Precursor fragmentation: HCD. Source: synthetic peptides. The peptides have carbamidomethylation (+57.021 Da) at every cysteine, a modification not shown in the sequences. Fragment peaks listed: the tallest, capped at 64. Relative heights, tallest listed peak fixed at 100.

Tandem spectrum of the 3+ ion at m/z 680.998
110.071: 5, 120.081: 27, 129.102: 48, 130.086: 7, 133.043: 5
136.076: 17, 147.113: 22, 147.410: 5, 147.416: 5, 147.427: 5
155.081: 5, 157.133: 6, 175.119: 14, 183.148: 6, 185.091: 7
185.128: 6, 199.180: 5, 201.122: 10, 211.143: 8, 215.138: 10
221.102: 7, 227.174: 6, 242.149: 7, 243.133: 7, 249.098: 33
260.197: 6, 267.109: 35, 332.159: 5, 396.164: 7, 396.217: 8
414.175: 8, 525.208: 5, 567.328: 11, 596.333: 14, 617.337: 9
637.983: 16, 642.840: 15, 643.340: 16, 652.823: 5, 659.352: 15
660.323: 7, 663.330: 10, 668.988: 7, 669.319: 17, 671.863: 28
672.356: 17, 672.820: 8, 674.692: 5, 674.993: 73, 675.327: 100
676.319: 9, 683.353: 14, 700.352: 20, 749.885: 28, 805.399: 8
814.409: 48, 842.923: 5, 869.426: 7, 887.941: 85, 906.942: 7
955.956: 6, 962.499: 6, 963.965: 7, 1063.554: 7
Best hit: EHFEVDYVTVTFERNR
Confidence in the match: 90%
Share of listed intensity explained: 58%; Backbone bonds with an ion: 7 of 15; Order not fixed by the main ion series: Y7-N15
Assigned peaks:
immonium H: 110.071
immonium F: 120.081
immonium Y: 136.076
y1: 175.119
VT internal: 201.122
b2-18: 249.098
b2: 267.109
b3-18: 396.164
b3: 414.175
b4-18: 525.208
y15^3: 637.983
y10^2: 642.840
y10^2+i: 643.340
precursor-18^3: 674.993
precursor-17^3: 675.327
y11^2: 700.352
y12^2: 749.885
y6-17: 805.399
y13^2: 814.409
y14^2: 887.941